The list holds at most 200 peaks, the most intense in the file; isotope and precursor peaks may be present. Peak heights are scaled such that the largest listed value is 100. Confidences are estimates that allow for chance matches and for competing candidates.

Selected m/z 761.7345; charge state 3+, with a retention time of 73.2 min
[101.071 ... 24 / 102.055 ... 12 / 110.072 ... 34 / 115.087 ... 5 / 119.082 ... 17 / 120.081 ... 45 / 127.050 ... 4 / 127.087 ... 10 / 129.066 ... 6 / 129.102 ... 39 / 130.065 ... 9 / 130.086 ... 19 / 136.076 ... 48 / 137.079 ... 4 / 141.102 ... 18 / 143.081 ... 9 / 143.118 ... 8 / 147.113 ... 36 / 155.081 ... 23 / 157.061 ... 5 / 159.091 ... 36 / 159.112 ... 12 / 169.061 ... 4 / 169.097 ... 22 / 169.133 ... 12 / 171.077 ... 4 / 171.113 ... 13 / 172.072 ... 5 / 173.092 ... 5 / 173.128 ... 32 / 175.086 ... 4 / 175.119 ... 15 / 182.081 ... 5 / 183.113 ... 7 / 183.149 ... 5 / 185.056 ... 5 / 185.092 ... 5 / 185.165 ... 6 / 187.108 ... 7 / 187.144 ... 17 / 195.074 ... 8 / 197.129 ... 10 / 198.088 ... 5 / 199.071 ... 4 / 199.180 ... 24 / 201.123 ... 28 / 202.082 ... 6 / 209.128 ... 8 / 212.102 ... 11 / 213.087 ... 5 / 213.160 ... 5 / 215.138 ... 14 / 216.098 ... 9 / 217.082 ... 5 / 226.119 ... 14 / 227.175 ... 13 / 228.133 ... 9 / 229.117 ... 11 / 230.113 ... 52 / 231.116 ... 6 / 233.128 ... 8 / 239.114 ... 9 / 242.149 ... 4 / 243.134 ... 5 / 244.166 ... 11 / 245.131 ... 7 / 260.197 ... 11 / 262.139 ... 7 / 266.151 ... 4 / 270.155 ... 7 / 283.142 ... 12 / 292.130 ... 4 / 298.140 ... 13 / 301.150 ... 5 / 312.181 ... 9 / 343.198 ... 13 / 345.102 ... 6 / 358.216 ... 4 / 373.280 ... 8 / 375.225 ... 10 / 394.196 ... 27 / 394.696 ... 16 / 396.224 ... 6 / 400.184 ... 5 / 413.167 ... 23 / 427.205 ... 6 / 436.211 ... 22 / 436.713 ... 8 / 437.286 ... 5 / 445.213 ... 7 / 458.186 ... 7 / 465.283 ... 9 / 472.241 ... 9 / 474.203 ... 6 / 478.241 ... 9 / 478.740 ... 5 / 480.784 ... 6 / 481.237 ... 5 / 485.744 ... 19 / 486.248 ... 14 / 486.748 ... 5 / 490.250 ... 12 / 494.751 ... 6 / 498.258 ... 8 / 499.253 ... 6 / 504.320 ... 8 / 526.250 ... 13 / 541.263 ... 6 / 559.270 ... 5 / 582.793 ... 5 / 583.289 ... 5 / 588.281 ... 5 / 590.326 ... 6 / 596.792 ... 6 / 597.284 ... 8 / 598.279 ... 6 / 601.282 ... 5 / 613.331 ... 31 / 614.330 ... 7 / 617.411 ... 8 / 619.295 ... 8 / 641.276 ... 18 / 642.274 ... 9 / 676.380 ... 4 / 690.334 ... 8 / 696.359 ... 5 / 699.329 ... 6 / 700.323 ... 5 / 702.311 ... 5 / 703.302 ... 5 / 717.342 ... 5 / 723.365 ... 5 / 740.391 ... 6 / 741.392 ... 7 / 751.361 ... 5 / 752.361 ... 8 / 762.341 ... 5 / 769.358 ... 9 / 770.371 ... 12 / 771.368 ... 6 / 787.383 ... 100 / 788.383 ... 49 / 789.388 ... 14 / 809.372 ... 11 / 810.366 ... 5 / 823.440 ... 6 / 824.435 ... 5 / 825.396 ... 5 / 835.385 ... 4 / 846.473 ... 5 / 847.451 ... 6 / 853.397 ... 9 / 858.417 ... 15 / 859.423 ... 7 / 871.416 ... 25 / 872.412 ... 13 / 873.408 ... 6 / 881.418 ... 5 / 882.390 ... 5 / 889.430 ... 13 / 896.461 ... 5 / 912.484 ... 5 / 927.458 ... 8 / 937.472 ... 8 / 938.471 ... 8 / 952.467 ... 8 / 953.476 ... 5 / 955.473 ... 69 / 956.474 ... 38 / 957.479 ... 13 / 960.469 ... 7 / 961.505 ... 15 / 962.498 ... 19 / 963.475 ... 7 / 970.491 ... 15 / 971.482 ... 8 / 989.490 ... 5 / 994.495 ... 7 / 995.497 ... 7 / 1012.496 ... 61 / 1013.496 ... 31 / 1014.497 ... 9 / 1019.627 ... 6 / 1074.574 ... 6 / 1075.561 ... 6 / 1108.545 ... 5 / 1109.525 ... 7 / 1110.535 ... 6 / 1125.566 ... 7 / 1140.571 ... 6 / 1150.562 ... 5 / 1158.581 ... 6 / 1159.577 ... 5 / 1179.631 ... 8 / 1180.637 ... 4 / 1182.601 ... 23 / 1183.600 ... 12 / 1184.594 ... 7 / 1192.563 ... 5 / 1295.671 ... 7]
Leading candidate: TQLESGTATVLGLGPAPAEDLDK
Estimated probability: 90%
Mods: none; Molecular formula: C98H163N25O37; Precursor mass error: +7.7 ppm; Bond coverage: 19 of 22; Organism: Drosophila melanogaster; Measured neutral mass: 2282.182 Da; Order taken from the database: T1-Q2, G6-T7, A8-T9
Fragment ions: Q immonium 101.071, E immonium 102.055, y(1)-18 129.102, y(1)-17 130.086, y(1) 147.113, b(2)-18 212.102, b(2)-17 213.087, internal GPA 226.119, internal GLG 228.133, b(2) 230.113, b(2)+i 231.116, y(2) 262.139, internal PAP 266.151, internal PAE 298.140, b(3) 343.198, y(3) 375.225, y(7)(2+) 394.196, y(7)(2+)+i 394.696, internal PAED 413.167, b(4) 472.241, y(9)(2+) 478.241, y(9)(2+)+i 478.740, y(4) 490.250, internal PAEDL 526.250, b(5)-18 541.263, b(5) 559.270, y(12)-18(2+) 582.793, y(12)-17(2+) 583.289, b(6)-18 598.279, y(5)-18 601.282, y(5) 619.295, internal PAEDLD 641.276, internal PAEDLD+i 642.274, y(6) 690.334, b(7)-18 699.329, b(7)-17 700.323, b(7) 717.342, b(8)-18 770.371, b(8)-18+i 771.368, y(7) 787.383, y(7)+i 788.383, y(7)+2i 789.388, y(8) 858.417, y(8)+i 859.423, b(9)-18 871.416, b(9)-18+i 872.412, b(9) 889.430, y(9)-18 937.472, y(9)-18+i 938.471, y(9) 955.473, y(9)+i 956.474, y(9)+2i 957.479, b(10)-18 970.491, y(10)-18 994.495, y(10)-18+i 995.497, y(10) 1012.496, y(10)+i 1013.496, y(10)+2i 1014.497, y(11)-17 1108.545, y(11) 1125.566, y(12) 1182.601, y(12)+i 1183.600, y(12)+2i 1184.594, y(13) 1295.671

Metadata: The sample material stems from Drosophila melanogaster. The proteins underwent trypsin digestion. How were the spectra acquired? On Q Exactive, using HCD.